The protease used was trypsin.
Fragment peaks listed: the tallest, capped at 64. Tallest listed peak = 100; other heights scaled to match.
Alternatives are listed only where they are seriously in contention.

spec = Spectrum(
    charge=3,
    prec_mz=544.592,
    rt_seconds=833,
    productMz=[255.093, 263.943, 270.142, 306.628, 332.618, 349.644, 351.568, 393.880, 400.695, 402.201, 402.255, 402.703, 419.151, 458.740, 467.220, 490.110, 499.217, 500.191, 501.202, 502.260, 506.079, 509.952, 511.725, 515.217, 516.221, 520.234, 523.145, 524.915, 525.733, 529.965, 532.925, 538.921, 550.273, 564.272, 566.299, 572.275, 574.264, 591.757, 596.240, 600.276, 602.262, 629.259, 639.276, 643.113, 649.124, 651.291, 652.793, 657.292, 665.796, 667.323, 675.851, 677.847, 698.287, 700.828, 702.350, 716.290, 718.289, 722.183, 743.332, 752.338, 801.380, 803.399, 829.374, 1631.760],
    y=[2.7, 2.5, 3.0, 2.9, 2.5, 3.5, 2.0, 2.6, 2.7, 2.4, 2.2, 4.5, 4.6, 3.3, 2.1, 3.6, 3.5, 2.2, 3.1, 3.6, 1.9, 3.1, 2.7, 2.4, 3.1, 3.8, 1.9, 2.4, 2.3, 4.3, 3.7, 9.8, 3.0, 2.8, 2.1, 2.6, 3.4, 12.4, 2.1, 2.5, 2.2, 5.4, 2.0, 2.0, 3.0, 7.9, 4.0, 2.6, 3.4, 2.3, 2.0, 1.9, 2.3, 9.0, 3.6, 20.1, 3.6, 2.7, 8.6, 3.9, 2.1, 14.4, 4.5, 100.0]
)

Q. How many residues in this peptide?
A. Peptide length = 14 residues.

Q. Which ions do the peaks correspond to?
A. 702.350 [y6] | 803.399 [y7] | 402.201 [y7(2+)] | 458.740 [y8(2+)] | 502.260 [y9(2+)] | 515.217 [b4] | 629.259 [b5] | 716.290 [b6] | 829.374 [b7] | 591.757 [b10(2+)] | 743.332 [b13(2+)] | 550.273 [y10-18(2+)] | 698.287 [b6-18] | 349.644 [b6-18(2+)] | 525.733 [b9-17(2+)] | 801.380 [a7] | 538.921 [parent-17(3+)] | 1631.760 [parent] | 467.220 [ITHD internal] | 501.202 [THDF internal]

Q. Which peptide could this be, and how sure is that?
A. RDENNSITHDFVGK
Chance of being right: 0.99

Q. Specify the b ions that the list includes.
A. b4, b5, b6, b7, b10 and b13.